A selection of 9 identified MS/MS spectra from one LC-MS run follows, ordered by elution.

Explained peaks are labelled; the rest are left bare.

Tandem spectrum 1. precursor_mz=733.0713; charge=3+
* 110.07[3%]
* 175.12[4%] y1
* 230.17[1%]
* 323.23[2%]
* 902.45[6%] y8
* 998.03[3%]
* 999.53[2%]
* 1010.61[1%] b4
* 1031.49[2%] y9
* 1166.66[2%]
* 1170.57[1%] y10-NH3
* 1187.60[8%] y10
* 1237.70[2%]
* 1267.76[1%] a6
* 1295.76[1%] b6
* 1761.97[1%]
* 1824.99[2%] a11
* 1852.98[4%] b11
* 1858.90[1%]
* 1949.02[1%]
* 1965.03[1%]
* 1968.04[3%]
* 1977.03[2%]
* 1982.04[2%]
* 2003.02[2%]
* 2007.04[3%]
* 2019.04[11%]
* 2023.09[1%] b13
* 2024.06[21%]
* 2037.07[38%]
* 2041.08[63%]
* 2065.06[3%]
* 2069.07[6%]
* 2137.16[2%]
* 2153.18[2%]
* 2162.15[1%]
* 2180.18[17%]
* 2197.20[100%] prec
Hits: {"(tmtpro)-K(tmtpro)GTDREPSVNC(cam)VAR": "90%"}
Elemental formula: C79[13C]14H159N25[15N]4O29S | Precursor mass error: -0.4 ppm | Cleavages seen: 5 of 13 | Order not fixed by the main ion series: K1-D4, P7-C11, V12-A13

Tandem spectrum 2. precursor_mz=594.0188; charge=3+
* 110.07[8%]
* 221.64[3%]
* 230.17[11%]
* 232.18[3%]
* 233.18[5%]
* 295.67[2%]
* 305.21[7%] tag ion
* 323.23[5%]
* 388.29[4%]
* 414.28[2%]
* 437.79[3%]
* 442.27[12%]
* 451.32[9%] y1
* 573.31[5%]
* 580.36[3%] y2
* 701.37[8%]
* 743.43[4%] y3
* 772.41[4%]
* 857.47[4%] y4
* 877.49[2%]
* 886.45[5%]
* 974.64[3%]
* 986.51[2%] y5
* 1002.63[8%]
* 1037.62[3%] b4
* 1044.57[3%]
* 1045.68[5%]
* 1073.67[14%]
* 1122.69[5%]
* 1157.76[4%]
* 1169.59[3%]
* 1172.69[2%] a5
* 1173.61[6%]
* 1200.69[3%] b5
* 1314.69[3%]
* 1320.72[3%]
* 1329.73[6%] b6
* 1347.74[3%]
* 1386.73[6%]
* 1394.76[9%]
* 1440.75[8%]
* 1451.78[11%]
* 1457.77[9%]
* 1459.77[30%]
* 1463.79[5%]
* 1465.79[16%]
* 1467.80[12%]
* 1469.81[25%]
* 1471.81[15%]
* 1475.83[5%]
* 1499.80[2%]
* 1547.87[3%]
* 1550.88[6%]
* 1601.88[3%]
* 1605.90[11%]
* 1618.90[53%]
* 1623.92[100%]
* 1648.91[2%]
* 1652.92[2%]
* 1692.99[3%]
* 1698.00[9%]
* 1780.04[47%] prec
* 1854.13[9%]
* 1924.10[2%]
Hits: {"(tmtpro)-GK(tmtpro)ENYEK(tmtpro)": "90%"}
Elemental formula: C61[13C]21H133N13[15N]6O23 | Precursor mass error: -0.1 ppm | Cleavages seen: 5 of 6 | Order not fixed by the main ion series: G1-K2

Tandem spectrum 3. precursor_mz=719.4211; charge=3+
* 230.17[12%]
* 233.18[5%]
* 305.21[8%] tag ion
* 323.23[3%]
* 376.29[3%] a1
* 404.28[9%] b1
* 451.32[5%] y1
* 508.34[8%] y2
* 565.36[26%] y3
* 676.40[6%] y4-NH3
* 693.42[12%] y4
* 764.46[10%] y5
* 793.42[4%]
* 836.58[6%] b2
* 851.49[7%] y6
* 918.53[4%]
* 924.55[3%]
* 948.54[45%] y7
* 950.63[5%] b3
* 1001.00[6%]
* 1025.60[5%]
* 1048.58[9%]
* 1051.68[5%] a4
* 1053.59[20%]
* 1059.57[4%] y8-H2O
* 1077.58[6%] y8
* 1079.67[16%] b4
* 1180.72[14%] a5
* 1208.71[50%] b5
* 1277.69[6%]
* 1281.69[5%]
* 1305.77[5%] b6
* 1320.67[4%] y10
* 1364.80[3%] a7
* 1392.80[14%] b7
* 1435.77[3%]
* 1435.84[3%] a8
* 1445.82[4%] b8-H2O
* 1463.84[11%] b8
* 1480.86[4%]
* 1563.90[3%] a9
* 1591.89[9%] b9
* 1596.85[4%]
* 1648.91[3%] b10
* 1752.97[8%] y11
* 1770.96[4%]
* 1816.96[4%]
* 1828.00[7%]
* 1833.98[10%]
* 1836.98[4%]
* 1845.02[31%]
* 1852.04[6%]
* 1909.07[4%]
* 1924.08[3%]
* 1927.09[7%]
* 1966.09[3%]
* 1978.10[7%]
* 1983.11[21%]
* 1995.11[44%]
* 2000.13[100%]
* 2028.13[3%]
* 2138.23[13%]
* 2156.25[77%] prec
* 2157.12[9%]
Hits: {"(tmtpro)-VK(tmtpro)NEEPSAQGGK(tmtpro)": "99%"}
Elemental formula: C75[13C]21H161N19[15N]6O29 | Precursor mass error: -0.2 ppm | Cleavages seen: 11 of 11 | Order not fixed by the main ion series: none

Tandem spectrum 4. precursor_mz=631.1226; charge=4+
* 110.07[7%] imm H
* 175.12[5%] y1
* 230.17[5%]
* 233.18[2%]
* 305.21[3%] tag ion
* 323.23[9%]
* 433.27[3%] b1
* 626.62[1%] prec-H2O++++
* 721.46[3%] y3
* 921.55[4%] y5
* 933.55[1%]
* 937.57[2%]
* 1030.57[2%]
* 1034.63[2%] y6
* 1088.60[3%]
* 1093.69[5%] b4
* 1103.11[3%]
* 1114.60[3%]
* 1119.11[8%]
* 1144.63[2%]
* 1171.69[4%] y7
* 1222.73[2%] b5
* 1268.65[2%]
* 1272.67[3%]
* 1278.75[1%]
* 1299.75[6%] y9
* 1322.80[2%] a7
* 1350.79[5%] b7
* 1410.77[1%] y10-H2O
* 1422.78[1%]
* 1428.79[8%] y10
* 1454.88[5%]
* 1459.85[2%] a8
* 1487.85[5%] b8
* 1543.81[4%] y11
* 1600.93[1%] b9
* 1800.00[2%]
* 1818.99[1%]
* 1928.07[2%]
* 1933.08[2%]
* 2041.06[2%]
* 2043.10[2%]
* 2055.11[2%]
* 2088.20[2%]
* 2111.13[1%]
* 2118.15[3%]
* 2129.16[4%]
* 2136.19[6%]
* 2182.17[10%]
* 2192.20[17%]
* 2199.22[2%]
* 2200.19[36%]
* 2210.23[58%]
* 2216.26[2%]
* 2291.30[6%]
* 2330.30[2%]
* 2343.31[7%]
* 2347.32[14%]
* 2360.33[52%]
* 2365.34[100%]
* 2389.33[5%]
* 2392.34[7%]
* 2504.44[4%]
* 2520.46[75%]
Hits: {"(tmtpro)-QLK(tmtpro)DEGAHLAENK(tmtpro)R": "90%"}
Elemental formula: C91[13C]21H188N26[15N]6O32 | Precursor mass error: +0.7 ppm | Cleavages seen: 9 of 13 | Order not fixed by the main ion series: L2-K3, G6-A7, A10-E11, N12-K13

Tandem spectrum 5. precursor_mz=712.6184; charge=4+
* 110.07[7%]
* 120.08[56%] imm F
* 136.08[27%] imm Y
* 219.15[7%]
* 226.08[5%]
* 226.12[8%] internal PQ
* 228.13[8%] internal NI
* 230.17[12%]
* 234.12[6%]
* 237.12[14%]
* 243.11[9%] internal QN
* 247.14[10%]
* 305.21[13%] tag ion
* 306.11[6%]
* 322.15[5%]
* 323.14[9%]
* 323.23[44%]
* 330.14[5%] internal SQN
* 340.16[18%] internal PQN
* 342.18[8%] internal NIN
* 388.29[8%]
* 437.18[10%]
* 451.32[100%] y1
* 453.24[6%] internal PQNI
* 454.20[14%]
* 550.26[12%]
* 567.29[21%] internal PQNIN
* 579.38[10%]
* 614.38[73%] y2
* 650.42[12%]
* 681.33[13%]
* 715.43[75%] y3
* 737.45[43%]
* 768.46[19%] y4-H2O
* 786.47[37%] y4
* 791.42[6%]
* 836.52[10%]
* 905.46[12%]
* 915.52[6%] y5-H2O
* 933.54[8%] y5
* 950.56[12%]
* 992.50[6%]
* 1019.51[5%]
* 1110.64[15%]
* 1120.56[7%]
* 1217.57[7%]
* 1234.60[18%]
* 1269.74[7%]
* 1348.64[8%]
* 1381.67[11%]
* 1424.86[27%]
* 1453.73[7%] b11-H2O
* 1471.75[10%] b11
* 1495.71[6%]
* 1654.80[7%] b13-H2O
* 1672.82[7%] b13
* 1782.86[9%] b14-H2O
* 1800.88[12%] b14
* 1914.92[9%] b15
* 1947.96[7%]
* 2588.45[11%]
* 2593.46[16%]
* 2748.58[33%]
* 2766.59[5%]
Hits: {"(tmtpro)-NPQNINPSSSQNSQNFATYK(tmtpro)": "90%"}
Elemental formula: C110[13C]14H193N31[15N]4O41 | Precursor mass error: +0.0 ppm | Cleavages seen: 8 of 19 | Order not fixed by the main ion series: N1-Q11, N12-S13

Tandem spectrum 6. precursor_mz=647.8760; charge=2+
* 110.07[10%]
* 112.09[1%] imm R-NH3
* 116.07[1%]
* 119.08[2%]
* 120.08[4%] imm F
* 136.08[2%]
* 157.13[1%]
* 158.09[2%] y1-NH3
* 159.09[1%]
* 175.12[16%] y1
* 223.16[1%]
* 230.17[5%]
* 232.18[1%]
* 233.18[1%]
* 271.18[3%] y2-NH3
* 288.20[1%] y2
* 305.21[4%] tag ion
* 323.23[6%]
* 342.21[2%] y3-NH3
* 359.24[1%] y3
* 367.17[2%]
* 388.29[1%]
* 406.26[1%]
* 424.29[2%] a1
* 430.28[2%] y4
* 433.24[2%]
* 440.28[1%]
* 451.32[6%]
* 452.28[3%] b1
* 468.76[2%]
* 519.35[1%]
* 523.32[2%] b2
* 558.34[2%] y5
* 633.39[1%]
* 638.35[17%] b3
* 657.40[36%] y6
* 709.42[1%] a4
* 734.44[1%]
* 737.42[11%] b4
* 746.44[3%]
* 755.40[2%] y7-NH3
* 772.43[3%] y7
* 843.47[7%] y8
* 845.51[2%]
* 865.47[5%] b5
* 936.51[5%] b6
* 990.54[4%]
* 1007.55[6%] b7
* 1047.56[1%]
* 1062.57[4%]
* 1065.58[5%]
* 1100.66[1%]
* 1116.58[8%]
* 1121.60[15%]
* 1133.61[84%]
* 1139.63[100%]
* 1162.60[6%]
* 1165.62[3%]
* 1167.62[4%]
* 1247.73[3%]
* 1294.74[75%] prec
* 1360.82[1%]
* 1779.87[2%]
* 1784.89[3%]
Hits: {"(tmtpro)-FADVQAAIR": "99%"}
Elemental formula: C52[13C]7H96N14[15N]2O16 | Precursor mass error: +0.7 ppm | Cleavages seen: 8 of 8 | Order not fixed by the main ion series: none

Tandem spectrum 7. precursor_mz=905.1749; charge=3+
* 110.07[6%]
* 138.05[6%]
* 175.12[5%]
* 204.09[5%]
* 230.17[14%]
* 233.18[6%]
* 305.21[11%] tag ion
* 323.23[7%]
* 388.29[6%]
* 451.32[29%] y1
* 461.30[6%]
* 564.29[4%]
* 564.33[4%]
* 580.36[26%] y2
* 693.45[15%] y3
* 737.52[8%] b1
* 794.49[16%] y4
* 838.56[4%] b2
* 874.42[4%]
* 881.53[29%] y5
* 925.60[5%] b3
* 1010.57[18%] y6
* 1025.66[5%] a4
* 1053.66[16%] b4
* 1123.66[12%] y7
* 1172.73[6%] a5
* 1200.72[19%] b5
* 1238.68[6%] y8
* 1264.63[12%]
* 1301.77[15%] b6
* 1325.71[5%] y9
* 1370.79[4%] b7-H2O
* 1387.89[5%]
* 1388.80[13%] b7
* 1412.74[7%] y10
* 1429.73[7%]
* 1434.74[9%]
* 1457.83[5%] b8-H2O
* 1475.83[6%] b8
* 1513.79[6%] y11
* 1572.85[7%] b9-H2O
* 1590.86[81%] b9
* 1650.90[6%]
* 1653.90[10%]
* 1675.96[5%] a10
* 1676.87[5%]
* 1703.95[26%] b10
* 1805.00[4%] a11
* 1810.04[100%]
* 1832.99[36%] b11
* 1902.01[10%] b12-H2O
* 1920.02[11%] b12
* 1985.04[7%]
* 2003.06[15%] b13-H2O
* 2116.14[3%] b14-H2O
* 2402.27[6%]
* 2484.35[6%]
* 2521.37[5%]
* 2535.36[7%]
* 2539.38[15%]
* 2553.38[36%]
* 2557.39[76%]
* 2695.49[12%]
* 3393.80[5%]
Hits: {"(tmtpro)-K(tmtpro)TSQFTSSDLESTLEK(tmtpro)": "99%"}
Elemental formula: C100[13C]21H200N22[15N]6O40 | Precursor mass error: +0.9 ppm | Cleavages seen: 15 of 15 | Order not fixed by the main ion series: none

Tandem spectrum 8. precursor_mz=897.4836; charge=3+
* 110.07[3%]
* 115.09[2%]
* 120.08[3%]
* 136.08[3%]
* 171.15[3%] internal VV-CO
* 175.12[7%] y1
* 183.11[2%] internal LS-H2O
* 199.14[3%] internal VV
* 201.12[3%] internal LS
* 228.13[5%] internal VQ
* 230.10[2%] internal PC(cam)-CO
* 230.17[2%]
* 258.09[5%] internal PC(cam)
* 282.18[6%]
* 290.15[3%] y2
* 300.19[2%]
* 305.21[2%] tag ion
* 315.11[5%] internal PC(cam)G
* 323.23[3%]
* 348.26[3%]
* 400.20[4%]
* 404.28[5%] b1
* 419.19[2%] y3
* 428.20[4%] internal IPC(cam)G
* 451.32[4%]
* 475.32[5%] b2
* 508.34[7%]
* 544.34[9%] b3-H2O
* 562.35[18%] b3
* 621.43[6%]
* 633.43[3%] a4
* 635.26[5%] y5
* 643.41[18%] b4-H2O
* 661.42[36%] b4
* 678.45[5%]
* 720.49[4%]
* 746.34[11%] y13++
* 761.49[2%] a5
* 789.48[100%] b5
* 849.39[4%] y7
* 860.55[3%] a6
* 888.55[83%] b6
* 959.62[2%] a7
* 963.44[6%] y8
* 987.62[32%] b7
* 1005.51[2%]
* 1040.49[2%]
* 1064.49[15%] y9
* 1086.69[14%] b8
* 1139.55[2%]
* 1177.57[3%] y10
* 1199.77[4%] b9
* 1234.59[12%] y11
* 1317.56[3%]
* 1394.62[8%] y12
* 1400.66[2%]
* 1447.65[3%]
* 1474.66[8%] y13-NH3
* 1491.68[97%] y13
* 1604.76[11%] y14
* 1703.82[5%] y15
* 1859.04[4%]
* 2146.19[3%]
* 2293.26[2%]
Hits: {"(tmtpro)-VASVQVVVIPC(cam)GITNTLSEEDR": "99%"}
Elemental formula: C109[13C]7H197N29[15N]2O39S | Precursor mass error: +0.3 ppm | Cleavages seen: 19 of 21 | Order not fixed by the main ion series: T16-L17, S18-E19

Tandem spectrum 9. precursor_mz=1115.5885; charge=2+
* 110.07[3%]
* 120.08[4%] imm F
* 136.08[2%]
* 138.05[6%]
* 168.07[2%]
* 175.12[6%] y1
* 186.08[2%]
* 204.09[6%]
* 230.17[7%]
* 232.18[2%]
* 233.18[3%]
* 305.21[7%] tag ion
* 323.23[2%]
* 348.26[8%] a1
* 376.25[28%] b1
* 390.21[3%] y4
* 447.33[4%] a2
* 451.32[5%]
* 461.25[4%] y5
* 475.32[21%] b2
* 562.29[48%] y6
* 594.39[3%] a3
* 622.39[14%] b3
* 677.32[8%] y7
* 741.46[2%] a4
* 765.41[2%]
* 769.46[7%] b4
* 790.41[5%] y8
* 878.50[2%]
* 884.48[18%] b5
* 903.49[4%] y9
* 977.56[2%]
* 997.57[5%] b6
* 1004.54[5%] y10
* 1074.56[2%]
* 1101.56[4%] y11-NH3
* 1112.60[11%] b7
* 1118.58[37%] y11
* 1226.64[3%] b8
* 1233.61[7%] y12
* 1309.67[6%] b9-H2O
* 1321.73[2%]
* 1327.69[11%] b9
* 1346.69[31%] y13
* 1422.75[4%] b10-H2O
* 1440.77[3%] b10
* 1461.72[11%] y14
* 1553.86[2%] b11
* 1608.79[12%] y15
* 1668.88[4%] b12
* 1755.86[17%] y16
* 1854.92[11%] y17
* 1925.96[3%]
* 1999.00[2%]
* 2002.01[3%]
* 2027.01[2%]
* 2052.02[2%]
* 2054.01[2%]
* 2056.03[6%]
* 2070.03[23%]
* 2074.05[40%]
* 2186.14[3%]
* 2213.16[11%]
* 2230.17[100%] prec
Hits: {"(tmtpro)-AVFFDLDNTLIDTAGASR": "99%"}
Elemental formula: C93[13C]7H157N23[15N]2O32 | Precursor mass error: +1.0 ppm | Cleavages seen: 15 of 17 | Order not fixed by the main ion series: G15-S17

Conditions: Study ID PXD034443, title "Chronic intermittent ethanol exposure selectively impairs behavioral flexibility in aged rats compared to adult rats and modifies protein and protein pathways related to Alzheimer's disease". This sample is of Rattus norvegicus origin. Sample details: material: hippocampus; time: young adult (8 weeks old at start); tmt mix: ethanol gavage and water gavage rats; fraction: 5. The enzyme used for digestion was trypsin. Tandem mass spectra were obtained on Q Exactive HF.